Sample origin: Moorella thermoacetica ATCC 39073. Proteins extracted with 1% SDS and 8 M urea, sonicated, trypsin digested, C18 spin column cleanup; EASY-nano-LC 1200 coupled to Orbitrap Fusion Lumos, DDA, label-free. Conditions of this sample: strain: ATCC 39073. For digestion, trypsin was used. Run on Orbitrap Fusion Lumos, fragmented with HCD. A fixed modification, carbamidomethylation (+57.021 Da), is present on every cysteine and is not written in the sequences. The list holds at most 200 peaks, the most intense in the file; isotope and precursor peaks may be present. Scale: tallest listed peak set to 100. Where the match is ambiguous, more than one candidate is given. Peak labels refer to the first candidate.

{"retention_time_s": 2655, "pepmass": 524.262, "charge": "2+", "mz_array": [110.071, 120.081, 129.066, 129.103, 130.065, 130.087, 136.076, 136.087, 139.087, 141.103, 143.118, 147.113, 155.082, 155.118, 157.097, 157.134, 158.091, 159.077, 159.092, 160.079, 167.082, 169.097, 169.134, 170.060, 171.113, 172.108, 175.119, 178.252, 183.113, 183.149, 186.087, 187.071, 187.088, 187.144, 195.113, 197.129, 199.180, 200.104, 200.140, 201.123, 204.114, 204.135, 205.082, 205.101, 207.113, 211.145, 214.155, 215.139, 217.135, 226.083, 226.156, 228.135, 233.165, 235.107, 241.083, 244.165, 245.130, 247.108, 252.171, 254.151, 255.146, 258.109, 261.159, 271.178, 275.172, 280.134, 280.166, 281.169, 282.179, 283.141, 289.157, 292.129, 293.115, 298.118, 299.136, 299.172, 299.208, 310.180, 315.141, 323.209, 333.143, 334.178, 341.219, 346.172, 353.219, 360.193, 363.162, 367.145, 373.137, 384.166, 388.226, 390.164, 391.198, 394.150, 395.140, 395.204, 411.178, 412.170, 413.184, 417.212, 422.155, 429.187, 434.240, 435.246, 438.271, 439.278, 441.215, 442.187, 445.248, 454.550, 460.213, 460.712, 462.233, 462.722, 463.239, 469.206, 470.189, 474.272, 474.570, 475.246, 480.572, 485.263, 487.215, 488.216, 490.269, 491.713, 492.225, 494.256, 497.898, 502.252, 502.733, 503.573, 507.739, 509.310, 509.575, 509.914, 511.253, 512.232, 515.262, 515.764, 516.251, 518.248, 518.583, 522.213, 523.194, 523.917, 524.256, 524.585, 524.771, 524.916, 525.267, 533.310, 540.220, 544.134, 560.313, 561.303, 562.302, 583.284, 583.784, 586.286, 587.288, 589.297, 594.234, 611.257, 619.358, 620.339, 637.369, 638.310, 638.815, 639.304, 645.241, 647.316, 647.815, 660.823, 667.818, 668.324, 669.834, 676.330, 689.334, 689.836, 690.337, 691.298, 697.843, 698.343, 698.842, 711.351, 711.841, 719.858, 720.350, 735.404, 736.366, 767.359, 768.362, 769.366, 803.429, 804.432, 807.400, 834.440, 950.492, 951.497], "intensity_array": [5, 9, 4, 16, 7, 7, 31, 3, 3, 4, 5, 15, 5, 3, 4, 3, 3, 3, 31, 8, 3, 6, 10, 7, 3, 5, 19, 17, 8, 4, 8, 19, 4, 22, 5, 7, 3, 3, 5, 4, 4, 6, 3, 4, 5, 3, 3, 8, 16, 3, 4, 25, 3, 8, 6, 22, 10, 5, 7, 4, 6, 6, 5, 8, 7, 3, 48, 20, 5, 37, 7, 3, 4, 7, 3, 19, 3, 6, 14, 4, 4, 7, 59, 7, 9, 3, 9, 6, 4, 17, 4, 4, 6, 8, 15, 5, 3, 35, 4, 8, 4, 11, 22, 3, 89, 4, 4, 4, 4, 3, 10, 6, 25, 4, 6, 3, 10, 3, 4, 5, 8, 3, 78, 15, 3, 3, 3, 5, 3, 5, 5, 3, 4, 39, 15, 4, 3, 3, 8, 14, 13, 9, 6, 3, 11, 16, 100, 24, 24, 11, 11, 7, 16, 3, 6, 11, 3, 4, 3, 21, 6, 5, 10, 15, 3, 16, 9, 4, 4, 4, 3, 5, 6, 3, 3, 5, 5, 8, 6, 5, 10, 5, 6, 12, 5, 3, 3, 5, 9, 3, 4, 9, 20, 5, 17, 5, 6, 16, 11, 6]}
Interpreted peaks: y2 205.08; y3 333.14; y4 390.16; y5 487.22; y6 586.29; b2 129.07; b3 228.14; b4 299.17; b5 462.23; b6 561.30; y2-H2O 187.07; y4-NH3 373.14; y5-H2O 469.21; y5-NH3 470.19; a3 200.14; a4 271.18; a5 434.24; a6 533.31; prec²⁺ 524.26; Y immonium 136.08; a5 M+1 435.25; b5 M+1 463.24; y5 M+1 488.22; b6 M+1 562.30; y6 M+1 587.29
Proposed peptide: AGVAYVPGQEG
Est. probability: 0.90
Calculated monoisotopic mass: 1046.5033 Da
Intensity explained: 23%
Bonds covered: 8 of 10
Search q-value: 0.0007
Species: Moorella thermoacetica
Neutral mass: 1046.509 Da
Order not fixed by the main ion series: A1-G2, E10-G11